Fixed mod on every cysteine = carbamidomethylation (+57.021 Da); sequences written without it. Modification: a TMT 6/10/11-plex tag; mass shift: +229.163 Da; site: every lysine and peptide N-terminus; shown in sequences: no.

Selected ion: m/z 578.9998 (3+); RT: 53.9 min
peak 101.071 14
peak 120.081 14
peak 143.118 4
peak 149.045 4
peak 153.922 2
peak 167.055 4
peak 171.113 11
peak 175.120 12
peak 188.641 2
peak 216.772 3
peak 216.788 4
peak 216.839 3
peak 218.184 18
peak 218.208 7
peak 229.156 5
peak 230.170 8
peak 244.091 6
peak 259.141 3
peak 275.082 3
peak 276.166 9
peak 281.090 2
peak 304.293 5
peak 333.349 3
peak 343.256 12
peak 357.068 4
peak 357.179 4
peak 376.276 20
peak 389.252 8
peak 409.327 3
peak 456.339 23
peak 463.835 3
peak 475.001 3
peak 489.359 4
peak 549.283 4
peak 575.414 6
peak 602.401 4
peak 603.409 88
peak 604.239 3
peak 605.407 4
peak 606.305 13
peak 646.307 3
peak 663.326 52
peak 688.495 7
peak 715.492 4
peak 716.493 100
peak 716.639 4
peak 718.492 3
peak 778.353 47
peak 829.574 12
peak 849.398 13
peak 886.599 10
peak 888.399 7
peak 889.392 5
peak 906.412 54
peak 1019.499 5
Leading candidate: LLFLLGADGGCITR [99%]
Mods: only the fixed ones
Elemental formula: C75[13C]4H132N19[15N]O21S
Backbone bonds with an ion: 13 of 13
Protein: NADH-ubiquinone oxidoreductase 75 kDa subunit, mitochondrial (Ndufs1, Q66HF1)
Position in protein: 544-557
Protein's organism: Rattus norvegicus
Observed mass: 1733.978 Da
Residues whose order the peaks leave open: none
Assigned peaks: 120.081: imm F | 143.118: LG-CO internal | 171.113: LG internal | 175.120: y(1) | 230.170: whole tag | 259.141: y(2)-NH3 | 275.082: GGC internal | 276.166: y(2) | 343.256: b(1) | 357.179: LGAD internal | 389.252: y(3) | 456.339: b(2) | 549.283: y(4) | 575.414: a(3) | 603.409: b(3) | 606.305: y(5) | 663.326: y(6) | 688.495: a(4) | 716.493: b(4) | 778.353: y(7) | 829.574: b(5) | 849.398: y(8) | 886.599: b(6) | 888.399: y(9)-H2O | 889.392: y(9)-NH3 | 906.412: y(9) | 1019.499: y(10)

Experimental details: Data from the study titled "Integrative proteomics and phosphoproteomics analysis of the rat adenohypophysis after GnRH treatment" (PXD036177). Organism(s): Rattus norvegicus. Recorded for this sample: material: adenohypophysis; multiplexed conditions: negative control and GnRH (gonadorelin) treated. Proteins were proteolysed with trypsin. Peptides were fragmented with HCD and the spectra were recorded on Q Exactive HF.